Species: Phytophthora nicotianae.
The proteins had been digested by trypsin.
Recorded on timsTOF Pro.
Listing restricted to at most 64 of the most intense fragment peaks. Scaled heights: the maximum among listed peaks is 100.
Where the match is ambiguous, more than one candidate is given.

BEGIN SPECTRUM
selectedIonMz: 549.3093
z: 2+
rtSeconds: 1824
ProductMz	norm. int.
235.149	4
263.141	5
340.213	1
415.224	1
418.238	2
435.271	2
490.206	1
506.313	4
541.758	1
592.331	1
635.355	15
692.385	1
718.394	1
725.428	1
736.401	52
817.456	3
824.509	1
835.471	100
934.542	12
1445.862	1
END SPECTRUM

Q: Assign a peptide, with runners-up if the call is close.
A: YVVTEALFR, probability 99%

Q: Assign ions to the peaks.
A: 435.271 is y(3) | 506.313 is y(4) | 635.355 is y(5) | 736.401 is y(6) | 835.471 is y(7) | 418.238 is y(7)++ | 934.542 is y(8) | 263.141 is b(2) | 718.394 is y(6)-H2O | 817.456 is y(7)-H2O | 235.149 is a(2) | 415.224 is internal TEAL

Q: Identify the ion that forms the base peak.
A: m/z 835.471, ion y(7), the last 7 residues (VTEALFR), charge 1+.